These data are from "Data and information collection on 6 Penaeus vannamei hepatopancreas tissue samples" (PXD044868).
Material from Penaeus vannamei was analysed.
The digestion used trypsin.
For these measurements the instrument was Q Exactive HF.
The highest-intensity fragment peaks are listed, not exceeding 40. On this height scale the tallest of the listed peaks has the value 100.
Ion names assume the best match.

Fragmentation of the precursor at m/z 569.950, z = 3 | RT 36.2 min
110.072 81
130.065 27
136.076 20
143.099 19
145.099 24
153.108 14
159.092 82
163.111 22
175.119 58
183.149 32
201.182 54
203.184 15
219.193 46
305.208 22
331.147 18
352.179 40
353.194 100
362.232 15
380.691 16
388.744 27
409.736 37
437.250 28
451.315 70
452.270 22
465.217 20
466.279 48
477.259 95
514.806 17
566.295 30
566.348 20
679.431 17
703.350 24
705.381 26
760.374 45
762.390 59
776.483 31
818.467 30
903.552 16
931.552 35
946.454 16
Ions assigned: 175.119 -> y1; 437.250 -> y3; 566.295 -> y4; 703.350 -> y5; 352.179 -> y5^2; 760.374 -> y6; 380.691 -> y6^2; 946.454 -> y7; 362.232 -> b1; 477.259 -> b2; 762.390 -> b5; 465.217 -> y7-17^2; 110.072 -> immonium H; 136.076 -> immonium Y; 159.092 -> immonium W
Match: [+304.2054]-GDIGDWGHEYVR
Estimated confidence: confident
Modified residues: an iTRAQ 8-plex tag on the N-terminus; Elemental formula: C69[13C]7H110N21[15N]O23; Backbone bonds with an ion: 8 of 11; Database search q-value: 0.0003; Protein: 26S proteasome non-ATPase regulatory subunit 2 (C7M84_001761, A0A3R7N7T1); Location: 132-143; Organism: Penaeus vannamei